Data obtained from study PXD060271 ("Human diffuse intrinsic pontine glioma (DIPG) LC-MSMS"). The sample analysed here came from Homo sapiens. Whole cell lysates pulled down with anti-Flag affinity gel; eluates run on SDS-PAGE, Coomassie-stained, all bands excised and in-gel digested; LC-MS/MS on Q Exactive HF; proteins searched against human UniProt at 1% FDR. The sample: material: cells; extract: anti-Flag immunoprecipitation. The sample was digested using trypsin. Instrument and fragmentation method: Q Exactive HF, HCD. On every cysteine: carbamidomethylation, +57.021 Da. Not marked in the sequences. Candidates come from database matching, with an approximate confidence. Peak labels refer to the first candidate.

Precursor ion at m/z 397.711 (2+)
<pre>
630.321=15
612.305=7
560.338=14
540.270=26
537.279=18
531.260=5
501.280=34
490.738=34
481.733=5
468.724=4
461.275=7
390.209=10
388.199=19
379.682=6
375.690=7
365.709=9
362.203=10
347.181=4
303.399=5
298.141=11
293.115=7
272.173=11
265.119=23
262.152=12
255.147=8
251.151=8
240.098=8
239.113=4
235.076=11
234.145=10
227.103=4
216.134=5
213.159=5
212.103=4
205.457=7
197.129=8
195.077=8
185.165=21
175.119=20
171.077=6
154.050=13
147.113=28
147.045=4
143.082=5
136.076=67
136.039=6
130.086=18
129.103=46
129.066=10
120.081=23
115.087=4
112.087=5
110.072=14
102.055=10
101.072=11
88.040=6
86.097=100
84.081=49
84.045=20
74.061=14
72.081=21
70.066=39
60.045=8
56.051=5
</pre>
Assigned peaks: 147.113 y1 +K, 362.203 y4 +SGA, 461.275 y5 +V, 560.338 y6 +V, 235.076 b2 +SM[Oxidation], 129.103 y1-H2O, 130.086 y1-NH3, 171.077 b2-CH4SO, 60.045 a1, 365.709 prec-CH4SO(2+), 72.081 immonium V, 84.081 immonium K-NH3
Assignment: SM[Oxidation]VVSGAK
ID confidence: probable, 90%
Chemical formula: C32H59N9O12S
Calculated mass: 793.4004 Da
Bond coverage: 4 of 7
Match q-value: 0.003
Organism: Homo sapiens
Observed mass: 793.407 Da